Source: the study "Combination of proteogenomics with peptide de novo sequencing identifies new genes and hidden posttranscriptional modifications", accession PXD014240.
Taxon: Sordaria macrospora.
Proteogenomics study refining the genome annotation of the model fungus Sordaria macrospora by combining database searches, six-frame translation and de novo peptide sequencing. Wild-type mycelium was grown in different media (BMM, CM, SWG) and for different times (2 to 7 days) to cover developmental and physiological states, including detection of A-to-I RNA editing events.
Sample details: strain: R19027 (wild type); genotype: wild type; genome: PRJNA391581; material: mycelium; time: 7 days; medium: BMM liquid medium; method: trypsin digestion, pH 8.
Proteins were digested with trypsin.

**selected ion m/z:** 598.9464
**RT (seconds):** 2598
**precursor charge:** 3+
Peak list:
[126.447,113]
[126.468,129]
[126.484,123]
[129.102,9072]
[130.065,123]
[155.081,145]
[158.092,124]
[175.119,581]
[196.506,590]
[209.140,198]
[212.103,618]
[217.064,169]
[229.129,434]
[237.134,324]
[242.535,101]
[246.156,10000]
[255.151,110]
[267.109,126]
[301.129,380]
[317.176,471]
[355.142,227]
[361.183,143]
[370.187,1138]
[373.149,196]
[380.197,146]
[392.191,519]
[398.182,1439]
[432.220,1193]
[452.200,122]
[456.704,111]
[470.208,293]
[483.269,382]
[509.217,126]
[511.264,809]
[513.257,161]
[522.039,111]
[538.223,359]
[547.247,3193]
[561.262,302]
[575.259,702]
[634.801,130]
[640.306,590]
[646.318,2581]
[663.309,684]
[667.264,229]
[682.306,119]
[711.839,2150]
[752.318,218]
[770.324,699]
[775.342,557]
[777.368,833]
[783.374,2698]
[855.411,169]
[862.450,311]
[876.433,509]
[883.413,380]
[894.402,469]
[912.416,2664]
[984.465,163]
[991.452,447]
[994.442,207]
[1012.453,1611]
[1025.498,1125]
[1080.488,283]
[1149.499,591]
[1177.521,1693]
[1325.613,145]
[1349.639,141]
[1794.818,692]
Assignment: C[+39.9949]TKPGGWIEHVDADAR
Assignment confidence: leaning, 70%
Other possibilities: none close
Matched peaks: int PG 155.081, y1-NH3 158.092, y1 175.119, int HV-CO 209.140, int PGG 212.103, a2 217.064, y2-NH3 229.129, int HV 237.134, y2 246.156, int EH 267.109, int GGW 301.129, b3-H2O 355.142, y3 361.183, b3 373.149, y7 2+ 392.191, int PGGW 398.182, y4 432.220, b4-H2O 452.200, y8 2+ 456.704, b4 470.208, b5-H2O 509.217, int PGGWI 511.264, y9 2+ 513.257, y5 547.247, b10 2+ 575.259, y11 2+ 634.801, int PGGWIE 640.306, y6 646.318, y12 2+ 663.309, b12 2+ 682.306, y13 2+ 711.839, b7-H2O 752.318, b7 770.324, b14 2+ 775.342, y7 783.374, a8 855.411, b8 883.413, y8-H2O 894.402, y8 912.416, a9 984.465, b9-H2O 994.442, b9 1012.453, y9 1025.498, b10 1149.499, y12 1325.613, p 1794.818